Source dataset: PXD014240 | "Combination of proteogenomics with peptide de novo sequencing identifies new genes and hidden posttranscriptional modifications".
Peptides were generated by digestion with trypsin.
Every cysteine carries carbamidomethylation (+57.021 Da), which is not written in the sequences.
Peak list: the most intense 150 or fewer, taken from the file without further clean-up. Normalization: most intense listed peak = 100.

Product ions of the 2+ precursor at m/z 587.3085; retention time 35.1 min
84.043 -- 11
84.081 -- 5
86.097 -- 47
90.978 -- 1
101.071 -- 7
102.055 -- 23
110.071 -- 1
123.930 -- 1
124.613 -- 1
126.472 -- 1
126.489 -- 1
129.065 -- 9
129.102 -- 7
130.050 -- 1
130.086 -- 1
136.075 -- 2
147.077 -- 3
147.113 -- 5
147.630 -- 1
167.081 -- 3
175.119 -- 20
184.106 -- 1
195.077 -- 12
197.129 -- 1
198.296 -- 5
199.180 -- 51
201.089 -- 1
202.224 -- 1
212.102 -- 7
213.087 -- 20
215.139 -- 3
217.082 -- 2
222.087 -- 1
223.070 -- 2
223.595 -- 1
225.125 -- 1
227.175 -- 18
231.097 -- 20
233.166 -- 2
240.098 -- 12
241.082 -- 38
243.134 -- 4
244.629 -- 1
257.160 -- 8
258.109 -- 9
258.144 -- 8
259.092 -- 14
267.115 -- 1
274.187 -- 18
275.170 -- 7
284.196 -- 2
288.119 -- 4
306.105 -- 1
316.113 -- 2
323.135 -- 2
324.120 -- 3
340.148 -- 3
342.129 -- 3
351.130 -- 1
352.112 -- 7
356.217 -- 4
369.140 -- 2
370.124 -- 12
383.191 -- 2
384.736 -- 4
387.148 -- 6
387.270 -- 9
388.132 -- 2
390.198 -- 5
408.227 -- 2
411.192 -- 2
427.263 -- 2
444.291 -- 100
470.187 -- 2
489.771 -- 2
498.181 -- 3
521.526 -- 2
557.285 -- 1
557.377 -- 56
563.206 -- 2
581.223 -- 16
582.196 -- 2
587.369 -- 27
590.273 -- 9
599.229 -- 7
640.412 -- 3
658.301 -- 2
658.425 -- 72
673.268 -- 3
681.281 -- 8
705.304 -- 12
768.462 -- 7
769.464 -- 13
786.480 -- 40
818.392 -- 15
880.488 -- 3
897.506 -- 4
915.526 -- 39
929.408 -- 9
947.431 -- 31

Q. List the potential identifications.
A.
#1 EEEQTLGLVR | confident, 99%

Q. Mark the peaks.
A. 84.043 is immonium E-H2O; 86.097 is immonium L/I; 101.071 is immonium Q; 102.055 is a(1); 175.119 is y(1); 197.129 is internal TL-H2O; 215.139 is internal TL; 231.097 is a(2); 240.098 is internal EQ-H2O; 241.082 is b(2)-H2O; 257.160 is y(2)-NH3; 258.109 is internal EQ; 259.092 is b(2); 274.187 is y(2); 284.196 is internal LGL; 369.140 is internal EEQ-H2O; 370.124 is b(3)-H2O; 384.736 is y(7)-H2O++; 387.148 is internal EEQ; 387.270 is y(3); 388.132 is b(3); 427.263 is y(4)-NH3; 444.291 is y(4); 498.181 is b(4)-H2O; 557.377 is y(5); 599.229 is b(5)-H2O; 640.412 is y(6)-H2O; 658.425 is y(6); 786.480 is y(7); 897.506 is y(8)-H2O; 915.526 is y(8)
Likely co-fragmented peptide: LIELDAEDQK [z=2] - 147.113 is y(1); 227.175 is b(2); 275.170 is y(2); 356.217 is b(3); 390.198 is y(3); 590.273 is y(5); 705.304 is y(6); 818.392 is y(7); 947.431 is y(8)